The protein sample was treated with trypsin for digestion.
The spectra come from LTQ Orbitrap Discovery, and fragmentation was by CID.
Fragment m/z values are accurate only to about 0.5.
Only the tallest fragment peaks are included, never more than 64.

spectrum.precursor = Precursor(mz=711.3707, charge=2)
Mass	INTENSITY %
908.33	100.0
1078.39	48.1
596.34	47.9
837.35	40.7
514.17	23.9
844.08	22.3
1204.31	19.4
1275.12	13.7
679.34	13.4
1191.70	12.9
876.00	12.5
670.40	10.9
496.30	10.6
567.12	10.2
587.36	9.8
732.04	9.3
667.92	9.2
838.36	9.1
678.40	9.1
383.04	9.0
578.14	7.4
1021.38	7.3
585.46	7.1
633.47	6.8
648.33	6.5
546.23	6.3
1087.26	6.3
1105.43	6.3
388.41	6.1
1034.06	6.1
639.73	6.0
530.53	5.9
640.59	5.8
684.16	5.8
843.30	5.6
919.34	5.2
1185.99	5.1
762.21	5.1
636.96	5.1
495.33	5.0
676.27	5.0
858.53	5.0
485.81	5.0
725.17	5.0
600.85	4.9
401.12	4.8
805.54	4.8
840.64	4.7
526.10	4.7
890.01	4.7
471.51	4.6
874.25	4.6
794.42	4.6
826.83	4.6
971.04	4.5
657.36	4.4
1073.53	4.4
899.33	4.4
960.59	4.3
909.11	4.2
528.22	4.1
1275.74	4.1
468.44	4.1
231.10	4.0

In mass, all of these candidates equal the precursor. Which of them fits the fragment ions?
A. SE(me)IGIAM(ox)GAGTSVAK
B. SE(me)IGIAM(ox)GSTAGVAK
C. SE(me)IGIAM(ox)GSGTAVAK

C, SE(me)IGIAM(ox)GSGTAVAK. The b and y ion matches total 16 for A, 18 for B and 20 for C.

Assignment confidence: fairly high, 90%
Ion assignments:
- b2, 231.10
- b4-H2O, 383.04
- b4, 401.12
- b5-H2O, 496.30
- b5, 514.17
- y6-H2O, 528.22
- y6, 546.23
- b6-H2O, 567.12
- y13-H2O++, 587.36
- y13++, 596.34
- y14++, 667.92
- b7, 732.04
- y9, 837.35
- y9 isotope, 838.36
- y10, 908.33
- y11, 1021.38
- y12, 1078.39
- b12-H2O, 1087.26
- b12, 1105.43
- y13, 1191.70
- b13, 1204.31